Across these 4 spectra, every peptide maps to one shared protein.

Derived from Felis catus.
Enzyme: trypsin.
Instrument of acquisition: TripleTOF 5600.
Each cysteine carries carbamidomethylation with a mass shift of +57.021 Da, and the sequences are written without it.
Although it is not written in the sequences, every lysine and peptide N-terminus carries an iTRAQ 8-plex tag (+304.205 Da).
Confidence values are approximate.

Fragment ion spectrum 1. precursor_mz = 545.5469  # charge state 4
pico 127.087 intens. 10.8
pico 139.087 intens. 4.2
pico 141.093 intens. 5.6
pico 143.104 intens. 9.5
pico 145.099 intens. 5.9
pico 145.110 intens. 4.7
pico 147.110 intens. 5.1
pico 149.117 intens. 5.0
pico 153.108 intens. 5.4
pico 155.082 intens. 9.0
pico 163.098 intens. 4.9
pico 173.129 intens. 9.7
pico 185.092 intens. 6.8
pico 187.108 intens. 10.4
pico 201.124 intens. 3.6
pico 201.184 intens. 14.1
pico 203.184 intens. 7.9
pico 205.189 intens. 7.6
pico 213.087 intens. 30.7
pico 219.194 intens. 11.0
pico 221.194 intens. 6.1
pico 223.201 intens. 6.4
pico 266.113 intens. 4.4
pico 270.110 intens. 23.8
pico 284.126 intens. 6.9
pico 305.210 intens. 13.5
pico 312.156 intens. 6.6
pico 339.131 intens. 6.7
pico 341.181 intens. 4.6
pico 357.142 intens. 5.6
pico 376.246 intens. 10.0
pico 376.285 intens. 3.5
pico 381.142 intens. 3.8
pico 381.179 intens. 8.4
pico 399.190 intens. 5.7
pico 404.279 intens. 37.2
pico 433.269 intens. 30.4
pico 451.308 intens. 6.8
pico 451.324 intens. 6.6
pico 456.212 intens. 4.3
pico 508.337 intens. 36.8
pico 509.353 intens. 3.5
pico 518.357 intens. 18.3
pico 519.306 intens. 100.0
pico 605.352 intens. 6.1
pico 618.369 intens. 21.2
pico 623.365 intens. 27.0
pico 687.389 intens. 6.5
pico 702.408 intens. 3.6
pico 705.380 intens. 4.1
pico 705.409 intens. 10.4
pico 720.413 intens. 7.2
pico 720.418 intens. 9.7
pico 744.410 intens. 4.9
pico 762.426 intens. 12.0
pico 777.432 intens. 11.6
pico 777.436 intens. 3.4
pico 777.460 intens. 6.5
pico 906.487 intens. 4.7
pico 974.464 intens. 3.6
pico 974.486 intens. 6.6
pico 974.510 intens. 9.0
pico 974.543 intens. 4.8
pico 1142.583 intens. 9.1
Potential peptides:
  VDVSGPDVSIEGPDGK: 0.99
Marked peaks:
- 127.087: int(GP-CO)
- 155.082: int(GP)
- 173.129: int(SI-CO)
- 185.092: int(PD-CO)
- 187.108: int(VS)
- 201.124: int(SI)
- 213.087: int(PD)
- 270.110: int(GPD)
- 305.210: tag ion
- 312.156: int(PDV)
- 341.181: int(VSGP)
- 357.142: int(SGPD)
- 376.285: a1
- 404.279: b1
- 451.324: y1
- 508.337: y2
- 519.306: b2
- 605.352: y3-H2O
- 618.369: b3
- 623.365: y3
- 687.389: b4-H2O
- 702.408: y4-H2O
- 705.409: b4
- 720.418: y4
- 744.410: b5-H2O
- 762.426: b5
- 777.436: y5
- 906.487: y6
- 974.510: b7
- 1142.583: b9-H2O

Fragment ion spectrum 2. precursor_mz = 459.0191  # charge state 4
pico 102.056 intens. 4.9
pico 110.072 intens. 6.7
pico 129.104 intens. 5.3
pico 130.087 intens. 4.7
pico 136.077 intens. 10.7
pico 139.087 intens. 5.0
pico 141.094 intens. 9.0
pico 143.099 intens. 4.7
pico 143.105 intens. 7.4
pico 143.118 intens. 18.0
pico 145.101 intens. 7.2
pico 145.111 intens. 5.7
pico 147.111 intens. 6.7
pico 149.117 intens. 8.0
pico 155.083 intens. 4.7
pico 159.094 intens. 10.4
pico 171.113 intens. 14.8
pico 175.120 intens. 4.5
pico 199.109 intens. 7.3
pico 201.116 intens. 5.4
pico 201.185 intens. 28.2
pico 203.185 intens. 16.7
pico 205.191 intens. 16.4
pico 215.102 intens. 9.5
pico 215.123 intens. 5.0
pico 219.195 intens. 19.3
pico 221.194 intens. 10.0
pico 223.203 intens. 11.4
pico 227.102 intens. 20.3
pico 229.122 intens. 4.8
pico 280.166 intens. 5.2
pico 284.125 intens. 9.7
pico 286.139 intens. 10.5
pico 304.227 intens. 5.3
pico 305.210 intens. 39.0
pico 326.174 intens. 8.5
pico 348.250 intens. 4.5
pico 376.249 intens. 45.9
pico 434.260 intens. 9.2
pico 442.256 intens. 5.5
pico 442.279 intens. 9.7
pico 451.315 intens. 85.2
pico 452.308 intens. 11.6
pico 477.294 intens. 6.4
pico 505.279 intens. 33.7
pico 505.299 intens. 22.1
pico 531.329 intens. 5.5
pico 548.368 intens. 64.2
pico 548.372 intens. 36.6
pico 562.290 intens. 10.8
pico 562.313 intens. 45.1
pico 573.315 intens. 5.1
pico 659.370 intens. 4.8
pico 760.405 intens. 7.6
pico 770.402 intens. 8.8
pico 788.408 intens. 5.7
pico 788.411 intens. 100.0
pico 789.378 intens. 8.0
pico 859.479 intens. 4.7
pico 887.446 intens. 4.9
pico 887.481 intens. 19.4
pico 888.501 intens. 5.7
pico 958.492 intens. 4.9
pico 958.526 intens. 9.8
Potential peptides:
  AEGPEVAVDLPK: 0.99
Marked peaks:
- 102.056: imm. E
- 284.125: int(EGP)
- 286.139: int(AVD)
- 305.210: tag ion
- 326.174: int(PEV)
- 348.250: a1
- 376.249: b1
- 451.315: y1
- 477.294: a2
- 505.299: b2
- 548.372: y2
- 562.313: b3
- 659.370: b4
- 770.402: b5-H2O
- 788.408: b5
- 859.479: a6
- 887.481: b6
- 958.526: b7

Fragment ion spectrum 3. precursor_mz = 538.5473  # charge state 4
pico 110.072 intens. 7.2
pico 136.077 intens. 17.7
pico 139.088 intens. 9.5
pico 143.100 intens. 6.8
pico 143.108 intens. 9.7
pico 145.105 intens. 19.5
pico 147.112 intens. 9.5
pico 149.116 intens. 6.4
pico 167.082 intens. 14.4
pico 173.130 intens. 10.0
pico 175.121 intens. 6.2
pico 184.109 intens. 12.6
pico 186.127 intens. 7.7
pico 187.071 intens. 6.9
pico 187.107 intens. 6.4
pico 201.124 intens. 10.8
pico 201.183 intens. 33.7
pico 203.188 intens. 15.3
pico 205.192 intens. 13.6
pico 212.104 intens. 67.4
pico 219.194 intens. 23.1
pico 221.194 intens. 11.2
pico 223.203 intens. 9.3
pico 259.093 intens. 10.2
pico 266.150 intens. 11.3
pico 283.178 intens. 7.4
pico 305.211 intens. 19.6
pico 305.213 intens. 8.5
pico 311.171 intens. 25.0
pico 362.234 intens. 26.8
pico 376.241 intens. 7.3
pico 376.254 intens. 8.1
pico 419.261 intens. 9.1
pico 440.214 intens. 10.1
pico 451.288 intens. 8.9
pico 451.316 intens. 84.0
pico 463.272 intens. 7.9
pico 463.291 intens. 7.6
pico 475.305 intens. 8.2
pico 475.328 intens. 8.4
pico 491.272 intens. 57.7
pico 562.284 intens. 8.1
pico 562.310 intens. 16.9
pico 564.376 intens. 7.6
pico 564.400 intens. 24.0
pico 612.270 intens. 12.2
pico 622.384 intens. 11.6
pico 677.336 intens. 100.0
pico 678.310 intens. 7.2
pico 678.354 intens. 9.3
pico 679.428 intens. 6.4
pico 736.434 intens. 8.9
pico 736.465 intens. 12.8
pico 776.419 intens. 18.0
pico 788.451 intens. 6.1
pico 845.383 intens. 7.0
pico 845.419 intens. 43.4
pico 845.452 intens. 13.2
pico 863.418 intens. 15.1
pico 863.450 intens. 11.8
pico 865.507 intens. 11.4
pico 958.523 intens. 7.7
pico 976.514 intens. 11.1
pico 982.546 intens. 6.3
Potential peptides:
  GEADVSLPNVEGDLK: 0.99
Marked peaks:
- 184.109: int(PN-CO)
- 187.071: int(AD)
- 187.107: int(VS)
- 201.124: int(SL)
- 212.104: int(PN)
- 305.211: tag ion
- 311.171: int(PNV)
- 362.234: b1
- 440.214: int(PNVE)
- 451.316: y1
- 463.291: a2
- 491.272: b2
- 562.310: b3
- 564.400: y2
- 677.336: b4
- 679.428: y3
- 736.465: y4
- 776.419: b5
- 845.419: b6-H2O
- 863.450: b6
- 865.507: y5
- 958.523: b7-H2O
- 976.514: b7

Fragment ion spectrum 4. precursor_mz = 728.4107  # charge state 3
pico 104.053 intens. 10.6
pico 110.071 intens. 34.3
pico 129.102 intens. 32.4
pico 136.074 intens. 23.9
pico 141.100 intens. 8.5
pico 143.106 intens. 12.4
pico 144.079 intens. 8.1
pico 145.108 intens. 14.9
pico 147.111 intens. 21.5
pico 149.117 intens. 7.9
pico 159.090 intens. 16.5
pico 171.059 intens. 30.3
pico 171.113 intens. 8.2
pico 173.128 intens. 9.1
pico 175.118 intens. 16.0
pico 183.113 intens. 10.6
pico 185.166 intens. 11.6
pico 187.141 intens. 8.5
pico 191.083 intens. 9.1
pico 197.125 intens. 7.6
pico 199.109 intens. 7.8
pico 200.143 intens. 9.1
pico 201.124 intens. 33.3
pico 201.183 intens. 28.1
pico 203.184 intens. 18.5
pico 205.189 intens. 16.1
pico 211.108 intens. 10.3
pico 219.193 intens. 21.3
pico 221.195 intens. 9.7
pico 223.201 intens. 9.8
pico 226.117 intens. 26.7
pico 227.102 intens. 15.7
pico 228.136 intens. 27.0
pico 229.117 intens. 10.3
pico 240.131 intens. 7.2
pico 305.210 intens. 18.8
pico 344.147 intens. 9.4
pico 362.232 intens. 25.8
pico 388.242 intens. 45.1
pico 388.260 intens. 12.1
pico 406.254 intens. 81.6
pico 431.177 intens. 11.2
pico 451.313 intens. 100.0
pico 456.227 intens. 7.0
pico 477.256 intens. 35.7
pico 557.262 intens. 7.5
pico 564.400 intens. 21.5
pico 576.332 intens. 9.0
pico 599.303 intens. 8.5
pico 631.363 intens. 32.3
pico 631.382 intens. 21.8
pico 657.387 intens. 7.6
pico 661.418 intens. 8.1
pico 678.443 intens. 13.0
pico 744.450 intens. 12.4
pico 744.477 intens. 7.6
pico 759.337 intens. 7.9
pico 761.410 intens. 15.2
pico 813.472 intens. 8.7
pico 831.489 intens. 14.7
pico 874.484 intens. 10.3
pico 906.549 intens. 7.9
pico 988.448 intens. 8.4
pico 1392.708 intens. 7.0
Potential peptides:
  TPQISMSDIDLNLK: 0.99
Marked peaks:
- 104.053: imm. M
- 305.210: tag ion
- 406.254: b1
- 431.177: int(SDID)
- 451.313: y1
- 564.400: y2
- 631.363: b3
- 661.418: y3-NH3
- 678.443: y3
- 744.450: b4
- 813.472: b5-H2O
- 831.489: b5
- 906.549: y5
- 1392.708: b10

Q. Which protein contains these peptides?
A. AHNAK nucleoprotein (AHNAK, A0ABI8ARF9).